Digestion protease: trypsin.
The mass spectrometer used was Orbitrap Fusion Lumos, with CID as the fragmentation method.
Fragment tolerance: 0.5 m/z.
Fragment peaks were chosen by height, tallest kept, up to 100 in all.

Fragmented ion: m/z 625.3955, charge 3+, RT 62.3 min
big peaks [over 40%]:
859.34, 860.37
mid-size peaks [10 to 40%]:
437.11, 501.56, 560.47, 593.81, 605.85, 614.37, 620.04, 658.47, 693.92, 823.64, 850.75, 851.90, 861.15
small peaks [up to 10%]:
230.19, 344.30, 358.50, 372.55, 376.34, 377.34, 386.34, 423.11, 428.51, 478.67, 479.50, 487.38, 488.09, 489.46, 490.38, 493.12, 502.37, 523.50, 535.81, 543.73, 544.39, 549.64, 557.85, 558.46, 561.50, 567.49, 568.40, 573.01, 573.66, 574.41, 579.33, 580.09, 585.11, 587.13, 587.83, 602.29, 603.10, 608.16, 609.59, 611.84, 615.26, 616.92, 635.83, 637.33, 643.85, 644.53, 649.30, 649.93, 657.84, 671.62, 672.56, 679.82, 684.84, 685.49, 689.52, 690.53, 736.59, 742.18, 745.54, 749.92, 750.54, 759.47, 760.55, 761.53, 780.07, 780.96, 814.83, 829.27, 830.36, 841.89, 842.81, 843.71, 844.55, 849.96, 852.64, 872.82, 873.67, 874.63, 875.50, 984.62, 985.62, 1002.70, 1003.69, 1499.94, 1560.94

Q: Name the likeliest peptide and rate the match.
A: (tmt)-RK(tmt)EELAEALK(tmt)
Confidence in the match: firm, 99%

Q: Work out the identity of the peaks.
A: y1 376.34; y1 isotope 377.34; b3++ or y6++ 437.11; y2 489.46; b4++ 501.56; y3 560.47; y3 isotope 561.50; b6++ 593.81; b7++ 657.84; y4 689.52; y6 873.67; y7 1002.70

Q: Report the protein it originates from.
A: DNA replication licensing factor MCM4 (MCM4, P33991), residues 797 to 806.

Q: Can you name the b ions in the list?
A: b4, b6 and b7.

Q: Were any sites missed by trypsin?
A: The peptide has 2, after R1 and K2.

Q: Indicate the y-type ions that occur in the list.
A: y1, y2, y3, y4, y6 and y7.